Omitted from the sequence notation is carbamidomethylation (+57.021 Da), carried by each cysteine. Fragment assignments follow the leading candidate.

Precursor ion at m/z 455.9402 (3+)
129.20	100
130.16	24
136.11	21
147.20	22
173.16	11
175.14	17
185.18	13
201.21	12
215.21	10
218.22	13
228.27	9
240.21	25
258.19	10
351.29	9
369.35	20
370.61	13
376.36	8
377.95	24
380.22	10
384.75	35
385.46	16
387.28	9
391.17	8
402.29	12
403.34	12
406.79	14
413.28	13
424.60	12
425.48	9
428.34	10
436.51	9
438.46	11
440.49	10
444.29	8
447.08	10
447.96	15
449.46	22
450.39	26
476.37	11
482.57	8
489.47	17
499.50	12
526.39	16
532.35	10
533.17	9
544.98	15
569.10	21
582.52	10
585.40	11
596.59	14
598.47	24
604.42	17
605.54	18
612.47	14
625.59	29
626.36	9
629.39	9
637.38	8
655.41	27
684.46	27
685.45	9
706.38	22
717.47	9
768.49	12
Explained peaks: 175.14 y1 +R; 402.29 y3 +VQ; 598.47 y5 +PV; 377.95 y6(2+) +R; 499.50 y8(2+) +QD; 369.35 b3 +VLR; 612.47 b5 +QD; 768.49 b6 +R; 384.75 b6(2+); 482.57 b8(2+) +PV; 532.35 b9(2+) +V; 596.59 b10(2+) +Q; 351.29 b3-H2O; 185.18 a2 or b3(2+)
Peptide call: VLRQDRPVVQR [near certain, 98%]
Modifications: none
Chemical formula: C58H104N22O16
Monoisotopic mass: 1364.8001 Da
Precursor mass error: -0.9 ppm
Bond coverage: 6 of 10
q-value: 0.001
From protein: Calcium-transporting ATPase (A0A913XKK2)
Measured neutral mass: 1364.799 Da
Residues the ladder does not order: V1-R3, Q4-D5, P7-V8

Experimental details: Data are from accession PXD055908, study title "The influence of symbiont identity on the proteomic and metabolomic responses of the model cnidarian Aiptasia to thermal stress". The origin of the sample is Exaiptasia diaphana. enzyme=trypsin. Precursors were fragmented using HCD; instrument: Orbitrap Fusion Lumos. Fragment masses are of low resolution, good to about 0.5 m/z.